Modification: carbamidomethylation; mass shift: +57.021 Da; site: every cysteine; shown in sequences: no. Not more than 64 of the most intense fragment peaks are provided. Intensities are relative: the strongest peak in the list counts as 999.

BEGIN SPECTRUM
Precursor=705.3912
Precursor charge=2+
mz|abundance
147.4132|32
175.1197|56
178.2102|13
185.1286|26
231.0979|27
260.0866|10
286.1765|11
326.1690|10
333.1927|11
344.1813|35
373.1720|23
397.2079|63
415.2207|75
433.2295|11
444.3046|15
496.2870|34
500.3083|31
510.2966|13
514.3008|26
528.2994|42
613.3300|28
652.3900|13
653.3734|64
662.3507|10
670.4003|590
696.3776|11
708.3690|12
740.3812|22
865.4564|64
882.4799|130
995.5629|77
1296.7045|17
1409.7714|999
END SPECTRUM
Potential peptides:
1. LATELPDPELRR (confidence 99%)
PTMs: none
Chemical formula: C61H104N18O20
Precursor error: +0.3 ppm
Assigned peaks: y1 at 175.12 | y3 at 444.30 | y5 at 670.40 | y7 at 882.48 | y8 at 995.56 | y10++ at 613.33 | b2 at 185.13 | b3 at 286.18 | b4 at 415.22 | b5 at 528.30 | b7 at 740.38 | y5-H2O at 652.39 | y5-NH3 at 653.37 | y7-NH3 at 865.46 | y7-NH3++ at 433.23 | b4-H2O at 397.21 | b5-H2O at 510.30 | a5 at 500.31 | prec at 1409.77 | internal TE at 231.10 | internal LPD at 326.17 | internal TEL at 344.18 | internal PELR at 496.29 | internal PDPELR at 708.37

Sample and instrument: Organisms in this study: Spodoptera frugiperda and Trichoplusia ni. Sample conditions: strain: High Five; material: cells; extract: tryptic peptides, high pH reversed-phase prefractionated; method: MaxQuant Andromeda peak list, HCD FTMS. Proteolytic enzyme: trypsin. Note that fragments of known charge are reported as if singly charged.